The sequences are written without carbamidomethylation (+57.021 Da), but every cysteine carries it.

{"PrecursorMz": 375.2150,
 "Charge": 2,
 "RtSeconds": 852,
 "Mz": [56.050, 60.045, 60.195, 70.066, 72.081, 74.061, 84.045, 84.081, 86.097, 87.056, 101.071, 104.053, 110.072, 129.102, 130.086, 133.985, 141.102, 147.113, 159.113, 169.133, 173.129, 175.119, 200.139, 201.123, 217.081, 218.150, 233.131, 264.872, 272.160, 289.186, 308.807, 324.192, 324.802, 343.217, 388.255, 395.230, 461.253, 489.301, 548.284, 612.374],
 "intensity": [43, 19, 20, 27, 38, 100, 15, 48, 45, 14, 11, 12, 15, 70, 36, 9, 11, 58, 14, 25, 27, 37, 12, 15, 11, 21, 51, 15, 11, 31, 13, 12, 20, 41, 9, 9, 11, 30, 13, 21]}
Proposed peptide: M[+15.9949]ITVAAK
Assignment confidence: 99%
Formula: C32H60N8O10S | Monoisotopic mass: 748.4153 Da | Precursor mass error: +0.2 ppm
Peak annotations:
Imm-V 72.081
Imm-T 74.061
Imm-K-NH3 84.081
Imm-L/I 86.097
Imm-M 104.053
y(1)-H2O 129.102
y(1)-NH3 130.086
y(1) 147.113
y(2)-H2O 200.139
y(2)-NH3 201.123
y(2) 218.150
a(2) 233.131
y(3)-NH3 272.160
y(3) 289.186
precursor-CH4SO 2+ 343.217
y(4) 388.255
y(5) 489.301

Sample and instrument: Proteins were proteolysed with trypsin. Fragmentation type: HCD.